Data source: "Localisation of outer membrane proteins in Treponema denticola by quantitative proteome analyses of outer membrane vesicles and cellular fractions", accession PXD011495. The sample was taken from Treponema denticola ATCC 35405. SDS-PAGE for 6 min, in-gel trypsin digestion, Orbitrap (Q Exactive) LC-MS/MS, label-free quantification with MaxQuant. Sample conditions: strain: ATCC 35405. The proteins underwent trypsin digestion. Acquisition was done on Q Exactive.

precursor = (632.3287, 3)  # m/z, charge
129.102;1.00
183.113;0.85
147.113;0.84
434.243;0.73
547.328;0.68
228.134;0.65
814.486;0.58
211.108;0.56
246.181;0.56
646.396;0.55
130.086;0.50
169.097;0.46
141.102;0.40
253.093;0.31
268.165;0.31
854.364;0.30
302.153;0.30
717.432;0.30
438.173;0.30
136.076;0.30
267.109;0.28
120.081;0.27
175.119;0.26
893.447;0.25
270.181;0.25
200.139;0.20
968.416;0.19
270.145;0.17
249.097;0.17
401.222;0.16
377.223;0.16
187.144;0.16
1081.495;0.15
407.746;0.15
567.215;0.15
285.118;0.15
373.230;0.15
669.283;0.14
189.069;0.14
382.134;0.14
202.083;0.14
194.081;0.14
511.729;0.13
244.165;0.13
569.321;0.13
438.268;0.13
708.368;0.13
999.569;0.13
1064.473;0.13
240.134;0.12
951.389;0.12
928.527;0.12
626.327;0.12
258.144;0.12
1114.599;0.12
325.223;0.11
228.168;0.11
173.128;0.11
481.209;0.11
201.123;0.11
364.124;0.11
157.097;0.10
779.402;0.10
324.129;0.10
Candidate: LNSTVEHDANPAVLGMVK
Match confidence: 0.99
Alternative assignments: n/a
Modifications: none
Calculated monoisotopic mass: 1893.9618 Da
Precursor mass error: +1.3 ppm
Share of listed intensity explained: 76%
Bond coverage: 13 of 17
Organism: Treponema denticola
Observed mass: 1893.964 Da
Ions assigned: y1-H2O (129.102); int TV-H2O (183.113); y1 (147.113); y4 (434.243); y5 (547.328); b2 (228.134); y8 (814.486); b2-NH3 (211.108); y2 (246.181); y6 (646.396); y1-NH3 (130.086); int PA (169.097); int PA-CO (141.102); int HD (253.093); int PAV (268.165); int LGM (302.153); y7 (717.432); int HDAN (438.173); int EH (267.109); int VLG (270.181); a2 (200.139); int EH-H2O (249.097); int VLGM (401.222); y3 (377.223); b10 (1081.495); y8 2+ (407.746); int GM (189.069); int EHD (382.134); int NS (202.083); int PAVLG (438.268); y10 (999.569); b10-NH3 (1064.473); y9 (928.527); y12 2+ (626.327); y11 (1114.599); int TV-CO (173.128); int TV (201.123); int EHD-H2O (364.124); int HDA (324.129)